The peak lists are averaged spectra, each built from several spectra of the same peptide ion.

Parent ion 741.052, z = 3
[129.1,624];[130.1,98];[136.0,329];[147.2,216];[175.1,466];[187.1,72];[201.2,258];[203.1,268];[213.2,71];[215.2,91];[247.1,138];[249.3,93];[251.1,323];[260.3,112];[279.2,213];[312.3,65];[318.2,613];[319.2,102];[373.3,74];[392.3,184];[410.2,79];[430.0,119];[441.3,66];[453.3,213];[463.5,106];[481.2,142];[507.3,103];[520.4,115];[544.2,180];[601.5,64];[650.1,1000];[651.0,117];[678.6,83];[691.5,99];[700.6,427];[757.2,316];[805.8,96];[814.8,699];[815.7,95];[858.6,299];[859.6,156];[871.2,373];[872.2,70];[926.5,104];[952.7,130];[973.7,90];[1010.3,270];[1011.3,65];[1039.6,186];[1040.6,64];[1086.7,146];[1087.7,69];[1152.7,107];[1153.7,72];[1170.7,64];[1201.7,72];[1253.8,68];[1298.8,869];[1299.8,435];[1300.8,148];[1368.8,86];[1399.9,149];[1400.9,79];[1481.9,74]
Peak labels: 650.1: y(11)^2+; 1298.8: y(11); 814.8: y(14)^2+; 129.1: y(1)-H2O; 318.2: b(3); 175.1: a(2); 1299.8: y(11) isotope; 700.6: y(12)^2+; 871.2: y(15)^2+; 136.0: imm Y; 757.2: y(13)^2+; 858.6: y(7); 1010.3: y(17)^2+; 203.1: b(2); 147.2: y(1); 453.3: a(4); 544.2: y(9)^2+; 859.6: y(7) isotope; 1399.9: y(12); 1086.7: y(9); 481.2: b(4); 952.7: y(16)^2+; 430.0: y(7)^2+; 260.3: y(2); 691.5: y(12)-H2O^2+; 973.7: y(8); 1400.9: y(12) isotope; 373.3: y(3); 187.1: y(3)^2+; 1201.7: y(10); 1087.7: y(9) isotope
Putative peptide: AMDYIDLTPDIDTRVELIK [99%]
Modified residues: none; Cleavages seen: 14 of 18

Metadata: Sample species: Zea mays. Fragment ions were generated by HCD. Fragment m/z values are accurate only to about 0.5.